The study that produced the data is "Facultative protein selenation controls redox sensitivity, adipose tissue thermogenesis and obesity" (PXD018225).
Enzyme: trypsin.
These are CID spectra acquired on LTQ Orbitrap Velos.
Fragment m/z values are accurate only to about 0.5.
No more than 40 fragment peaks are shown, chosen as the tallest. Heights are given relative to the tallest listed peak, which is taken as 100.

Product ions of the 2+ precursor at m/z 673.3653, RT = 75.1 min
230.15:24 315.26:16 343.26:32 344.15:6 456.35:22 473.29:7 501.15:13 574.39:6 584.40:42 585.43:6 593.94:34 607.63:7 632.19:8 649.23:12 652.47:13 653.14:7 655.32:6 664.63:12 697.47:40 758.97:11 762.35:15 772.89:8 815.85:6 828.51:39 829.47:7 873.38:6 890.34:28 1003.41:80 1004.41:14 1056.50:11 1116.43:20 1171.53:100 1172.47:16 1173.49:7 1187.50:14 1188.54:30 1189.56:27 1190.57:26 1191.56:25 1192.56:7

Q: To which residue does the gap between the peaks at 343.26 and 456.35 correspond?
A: The observed gap, 113.09, agrees with the residue mass of leucine or isoleucine (L/I), 113.08.

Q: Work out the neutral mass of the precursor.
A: 1344.716 Da, which is the difference m/z − 1.00728 multiplied by 2.

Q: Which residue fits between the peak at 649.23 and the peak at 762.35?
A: The peaks are 113.12 apart, matching leucine or isoleucine (L/I) with residue mass 113.08.

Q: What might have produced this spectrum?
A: (tmt)-ILQIMC(nem)DR
Certainty: near certain, 99%
Other possibilities: none

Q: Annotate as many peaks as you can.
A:
  315.26 a1
  343.26 b1
  456.35 b2
  501.15 y3-NH3
  584.40 b3
  585.43 b3 iso1
  632.19 y4-NH3
  649.23 y4
  664.63 precursor-H2O^2+
  697.47 b4
  762.35 y5
  828.51 b5
  829.47 b5 iso1
  873.38 y6-NH3
  890.34 y6
  1003.41 y7
  1004.41 y7 iso1
  1056.50 b6
  1171.53 b7
  1172.47 b7 iso1

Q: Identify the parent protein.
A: Acyl-CoA dehydrogenase family member 11 (Acad11, Q80XL6), residues 645 to 652.

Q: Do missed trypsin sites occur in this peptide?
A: Count: 0.

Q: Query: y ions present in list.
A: y4, y5, y6 and y7.